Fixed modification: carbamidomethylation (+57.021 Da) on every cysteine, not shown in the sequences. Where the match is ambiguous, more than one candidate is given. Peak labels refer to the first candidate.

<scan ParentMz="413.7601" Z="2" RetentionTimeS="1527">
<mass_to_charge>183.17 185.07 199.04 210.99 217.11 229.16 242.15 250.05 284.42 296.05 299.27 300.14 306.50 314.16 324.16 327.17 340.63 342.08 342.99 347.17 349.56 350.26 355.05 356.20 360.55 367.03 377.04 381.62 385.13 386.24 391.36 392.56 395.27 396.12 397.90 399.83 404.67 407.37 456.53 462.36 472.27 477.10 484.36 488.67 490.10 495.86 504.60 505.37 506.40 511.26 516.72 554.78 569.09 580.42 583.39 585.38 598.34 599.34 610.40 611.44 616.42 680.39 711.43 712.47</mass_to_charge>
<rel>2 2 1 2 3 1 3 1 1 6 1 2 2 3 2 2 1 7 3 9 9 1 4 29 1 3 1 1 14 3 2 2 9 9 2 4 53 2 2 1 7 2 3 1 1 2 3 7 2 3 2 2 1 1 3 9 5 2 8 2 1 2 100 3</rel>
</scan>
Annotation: y2 at 217.11, y4 at 472.27, y5 at 585.38, y6++ at 349.56, b3 at 242.15, b5 at 511.26, b6 at 610.40, b7 at 711.43, b7++ at 356.20, b7-H2O++ at 347.17, parent-H2O++ at 404.67, b6 iso1 at 611.44, b7 iso1 at 712.47
Best match: AGLIRVTP
Est. probability: 0.99
Elemental formula: C37H67N11O10; Mass error: -1.9 ppm; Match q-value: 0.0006; Protein match: Protein YukE (yukE, C0SP85); Neutral mass: 825.506 Da; Residues the ladder does not order: A1-G2

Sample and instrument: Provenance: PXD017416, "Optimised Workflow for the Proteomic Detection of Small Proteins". Taxonomy: Bacillus subtilis subsp. subtilis str. 168. Recorded for this sample: strain: 168 trp+; material: cells (intracellular proteins); extract: Lys-C digest; method: LTQ Orbitrap Elite, CID. The technique used to fragment the peptides was CID. Fragment m/z values are accurate only to about 0.5.